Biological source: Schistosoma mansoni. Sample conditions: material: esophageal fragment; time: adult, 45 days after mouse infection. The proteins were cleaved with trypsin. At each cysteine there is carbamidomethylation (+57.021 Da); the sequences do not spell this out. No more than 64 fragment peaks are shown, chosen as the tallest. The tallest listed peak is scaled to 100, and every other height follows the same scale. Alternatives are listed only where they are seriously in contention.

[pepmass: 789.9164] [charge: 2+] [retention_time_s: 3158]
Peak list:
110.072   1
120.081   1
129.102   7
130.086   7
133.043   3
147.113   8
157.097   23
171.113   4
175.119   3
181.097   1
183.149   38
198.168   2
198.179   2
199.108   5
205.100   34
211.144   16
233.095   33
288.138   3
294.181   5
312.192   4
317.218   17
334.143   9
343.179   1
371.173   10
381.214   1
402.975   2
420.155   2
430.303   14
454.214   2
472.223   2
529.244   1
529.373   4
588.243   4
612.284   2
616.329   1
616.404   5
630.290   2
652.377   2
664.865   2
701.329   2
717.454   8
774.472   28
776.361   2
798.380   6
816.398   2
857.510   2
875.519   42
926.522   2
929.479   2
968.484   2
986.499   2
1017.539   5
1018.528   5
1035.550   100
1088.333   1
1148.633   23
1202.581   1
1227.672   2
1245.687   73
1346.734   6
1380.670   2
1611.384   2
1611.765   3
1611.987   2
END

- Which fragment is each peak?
  147.113 = y1; 317.218 = y3; 430.303 = y4; 529.373 = y5; 616.404 = y6; 717.454 = y7; 774.472 = y8; 875.519 = y9; 1035.550 = y10; 1148.633 = y11; 1245.687 = y12; 1346.734 = y13; 233.095 = b2; 334.143 = b3; 129.102 = y1-H2O; 130.086 = y1-NH3; 857.510 = y9-H2O; 1017.539 = y10-H2O; 1018.528 = y10-NH3; 1227.672 = y12-H2O; 664.865 = y13-H2O++; 205.100 = a2; 171.113 = int IG; 181.097 = int TP-H2O; 183.149 = int PI-CO; 199.108 = int TP; 211.144 = int PI; 294.181 = int TPI-H2O; 312.192 = int TPI; 371.173 = int PIC; 420.155 = int CTGT; 472.223 = int TPIC; 529.244 = int PICTG; 630.290 = int PICTGT; 133.043 = imm C(cam)

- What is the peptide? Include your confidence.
  1. TMTPICTGTSVIGIK, probability 99%

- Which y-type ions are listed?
  y1, y3, y4, y5, y6, y7, y8, y9, y10, y11, y12 and y13.

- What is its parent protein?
  Proteasome subunit beta (G4LYE6), residues 23 to 37.